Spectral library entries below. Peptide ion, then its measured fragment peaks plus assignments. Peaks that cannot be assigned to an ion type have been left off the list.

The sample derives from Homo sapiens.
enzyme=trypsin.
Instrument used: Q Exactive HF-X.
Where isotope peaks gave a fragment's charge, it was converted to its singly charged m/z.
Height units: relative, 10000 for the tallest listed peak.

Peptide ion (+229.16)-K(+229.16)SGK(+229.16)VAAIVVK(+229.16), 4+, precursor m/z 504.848
230.171: 10000 intact tag
376.277: 4460 y1
475.346: 2640 y2
574.416: 789 y3
1088.743: 594 b4
1159.817: 1517 a5
1187.814: 1148 b5
1230.853: 1186 a6
1258.847: 3497 b6
1301.891: 1310 a7
1329.886: 2548 b7
1442.972: 939 b8
Reliability: 0.99

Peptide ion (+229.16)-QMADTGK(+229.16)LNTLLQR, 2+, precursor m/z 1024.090
175.119: 5345 y1
230.171: 9368 intact tag
303.178: 983 y2
330.234: 3656 a1
358.229: 8190 b1
416.262: 1006 y3
461.275: 878 a2
489.270: 3021 b2
529.346: 833 y4
560.307: 1483 b3
675.334: 5549 b4
857.522: 853 y7
1190.662: 1311 b7
1271.802: 974 y9
1372.849: 10000 y10
1417.788: 1493 b9
1487.876: 1052 y11
1518.838: 2019 b10
1558.912: 1476 y12
1603.927: 901 a11
1631.922: 2378 b11
1745.007: 2000 b12
1873.059: 1368 b13
Reliability: 0.99

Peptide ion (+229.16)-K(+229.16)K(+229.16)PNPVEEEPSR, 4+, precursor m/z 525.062
102.055: 443 imm(E)
175.119: 1091 y1
230.171: 1689 intact tag
342.178: 1194 y3-NH3
359.205: 2428 y3
488.248: 888 y4
559.435: 446 a1
587.429: 582 b1
617.291: 960 y5
728.324: 507 y6-H2O
746.334: 2369 y6
845.403: 480 y7
916.693: 2416 a2
942.455: 881 y8
944.689: 1968 b2
1127.790: 3118 a4
1153.551: 394 y10
1155.785: 10000 b4
1224.843: 848 a5
1252.838: 2744 b5
1323.911: 3254 a6
1351.906: 1465 b6
1480.949: 2037 b7
1609.991: 1460 b8
1739.037: 541 b9
Reliability: 0.99

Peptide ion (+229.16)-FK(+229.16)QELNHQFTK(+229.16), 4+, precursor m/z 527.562
101.071: 1159 imm(Q)
110.072: 6953 imm(H)
120.081: 1906 imm(F)
230.171: 10000 intact tag
376.277: 5946 y1
445.262: 775 y5++
477.325: 2748 y2
624.394: 1467 y3
991.601: 1895 b4
1104.685: 1697 b5
1190.734: 649 a6
1218.728: 3566 b6
1355.787: 978 b7
Reliability: 0.99

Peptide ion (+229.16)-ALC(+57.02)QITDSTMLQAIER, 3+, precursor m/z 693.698
101.071: 1790 imm(Q)
104.053: 1348 imm(M)
133.043: 1893 imm(C(cam))
175.119: 4595 y1
217.082: 1055 internal TD
230.171: 2339 intact tag
242.150: 831 internal QI
301.208: 2808 b1
304.162: 1342 y2
313.188: 1230 internal LQA
414.292: 6123 b2
417.246: 879 y3
488.284: 2163 y4
546.328: 1787 a3
574.323: 8027 b3
599.315: 784 y5-NH3
616.343: 2671 y5
674.387: 2043 a4
702.382: 10000 b4
729.427: 3948 y6
787.472: 1029 a5
815.466: 2632 b5
860.468: 2605 y7
916.514: 1947 b6
961.516: 1285 y8
1031.541: 1208 b7
1048.548: 2534 y9
1163.575: 1715 y10
1264.622: 2249 y11
Reliability: 0.99